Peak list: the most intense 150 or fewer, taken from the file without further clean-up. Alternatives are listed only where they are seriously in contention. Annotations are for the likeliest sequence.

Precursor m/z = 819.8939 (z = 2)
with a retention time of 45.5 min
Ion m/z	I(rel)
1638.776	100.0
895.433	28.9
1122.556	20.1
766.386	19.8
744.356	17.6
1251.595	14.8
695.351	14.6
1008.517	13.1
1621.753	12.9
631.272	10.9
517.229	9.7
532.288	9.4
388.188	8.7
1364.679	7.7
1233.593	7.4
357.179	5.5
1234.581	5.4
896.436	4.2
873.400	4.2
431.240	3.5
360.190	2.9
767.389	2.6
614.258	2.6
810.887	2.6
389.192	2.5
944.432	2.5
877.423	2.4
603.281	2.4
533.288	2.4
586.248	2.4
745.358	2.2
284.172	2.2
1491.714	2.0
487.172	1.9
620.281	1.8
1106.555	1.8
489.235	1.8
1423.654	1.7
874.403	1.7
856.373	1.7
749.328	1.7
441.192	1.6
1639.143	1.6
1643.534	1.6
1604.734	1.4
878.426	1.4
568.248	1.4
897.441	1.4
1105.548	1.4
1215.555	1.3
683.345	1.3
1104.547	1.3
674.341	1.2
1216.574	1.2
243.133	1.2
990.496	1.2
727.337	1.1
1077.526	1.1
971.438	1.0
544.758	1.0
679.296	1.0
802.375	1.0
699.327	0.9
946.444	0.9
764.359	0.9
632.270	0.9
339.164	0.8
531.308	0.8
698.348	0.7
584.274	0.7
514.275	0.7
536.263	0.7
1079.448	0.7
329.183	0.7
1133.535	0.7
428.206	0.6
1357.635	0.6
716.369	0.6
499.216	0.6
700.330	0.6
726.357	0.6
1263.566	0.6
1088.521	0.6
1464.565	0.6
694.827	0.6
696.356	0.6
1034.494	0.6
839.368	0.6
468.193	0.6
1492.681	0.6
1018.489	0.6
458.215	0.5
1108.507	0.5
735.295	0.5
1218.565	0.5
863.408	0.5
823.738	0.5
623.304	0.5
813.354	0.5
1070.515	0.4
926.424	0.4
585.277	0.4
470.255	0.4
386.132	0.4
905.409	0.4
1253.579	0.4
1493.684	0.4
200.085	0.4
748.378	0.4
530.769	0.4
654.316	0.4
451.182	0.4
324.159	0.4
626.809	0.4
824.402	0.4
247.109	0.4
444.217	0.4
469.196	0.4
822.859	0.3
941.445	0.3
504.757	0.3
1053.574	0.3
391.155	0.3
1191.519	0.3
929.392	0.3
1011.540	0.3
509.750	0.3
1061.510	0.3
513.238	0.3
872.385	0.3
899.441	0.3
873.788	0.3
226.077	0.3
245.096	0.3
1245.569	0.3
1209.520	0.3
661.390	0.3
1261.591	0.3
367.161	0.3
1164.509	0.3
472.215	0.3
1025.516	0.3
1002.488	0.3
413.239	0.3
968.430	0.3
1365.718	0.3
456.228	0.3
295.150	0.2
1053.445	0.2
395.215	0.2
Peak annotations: 284.172: y2, 431.240: y3, 532.288: y4, 695.351: y5, 766.386: y6, 895.433: y7, 1008.517: y8, 504.757: y8(2+), 1122.556: y9, 1251.595: y10, 1364.679: y11, 388.188: b3, 517.229: b4, 631.272: b5, 744.356: b6, 873.400: b7, 944.432: b8, 1492.681: b12, 514.275: y4-H2O, 748.378: y6-H2O, 877.423: y7-H2O, 990.496: y8-H2O, 1104.547: y9-H2O, 1233.593: y10-H2O, 1234.581: y10-NH3, 499.216: b4-H2O, 727.337: b6-NH3, 856.373: b7-NH3, 926.424: b8-H2O, 1191.519: b10-NH3, 247.109: a2, 360.190: a3, 489.235: a4, 603.281: a5, 810.887: prec-H2O(2+), 1638.776: prec, 243.133: int IE, 339.164: int IEN-H2O, 357.179: int IEN, 389.192: b3 13C, 533.288: y4 13C, 632.270: b5 13C, 696.356: y5 13C, 745.358: b6 13C, 767.389: y6 13C, 874.403: b7 13C, 878.426: y7-H2O 13C, 896.436: y7 13C, 897.441: y7 13C2, 1105.548: y9-H2O 13C, 1106.555: y9-H2O 13C2, 1493.684: b12 13C
Assignment: (pyro)-QYIENLEAYTFHK (99%)
Modified residues: cyclisation to pyroglutamate on the N-terminus; Chemical formula: C77H107N17O23; Error: +0.4 ppm; Cleavages seen: 11 of 12; From protein: Hypothetical lipoprotein (Fjoh_1435, A5FK08); Taxon: Flavobacterium johnsoniae; Residues whose order the peaks leave open: Q1-Y2

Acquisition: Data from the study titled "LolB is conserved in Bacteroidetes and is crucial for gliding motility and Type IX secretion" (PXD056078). Organism(s): Flavobacterium johnsoniae. Digested with trypsin. Instrument for these spectra: timsTOF Pro.